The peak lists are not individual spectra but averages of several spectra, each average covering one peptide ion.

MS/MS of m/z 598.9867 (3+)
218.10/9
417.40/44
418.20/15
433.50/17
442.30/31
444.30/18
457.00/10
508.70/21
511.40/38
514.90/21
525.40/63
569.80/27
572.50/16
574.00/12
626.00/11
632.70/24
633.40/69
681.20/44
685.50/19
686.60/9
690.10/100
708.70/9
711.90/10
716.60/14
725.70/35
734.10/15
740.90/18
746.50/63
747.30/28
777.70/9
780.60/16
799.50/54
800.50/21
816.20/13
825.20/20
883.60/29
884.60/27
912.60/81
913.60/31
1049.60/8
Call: SRAEQLNLHLTDAQAK - high
Molecular formula: C75H127N25O26
Theoretical neutral mass: 1793.9384 Da
Matched intensity: 76%
Backbone bonds with an ion: 13 of 15
Protein: Homocitrate synthase, mitochondrial (lys4, Q9Y823)
Species: Schizosaccharomyces pombe
Residues whose order the peaks leave open: S1-A3
Peak assignments: 218.10 y2, 417.40 y4, 633.40 y6, 746.50 y7, 883.60 y8, 442.30 y8(2+), 740.90 y13(2+), 444.30 b4, 572.50 b5, 685.50 b6, 799.50 b7, 912.60 b8, 457.00 b8(2+), 1049.60 b9, 525.40 b9(2+), 632.70 b11(2+), 690.10 b12(2+), 725.70 b13(2+), 825.20 b15(2+), 433.50 y8-18(2+), 716.60 b13-18(2+), 780.60 b14-18(2+), 816.20 b15-18(2+), 418.20 y4 13C, 686.60 b6 13C, 800.50 b7 13C, 913.60 b8 13C

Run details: This sample is of Schizosaccharomyces pombe origin. Fragmentation was carried out by CID. The fragment scans are low resolution (about ±0.5 m/z).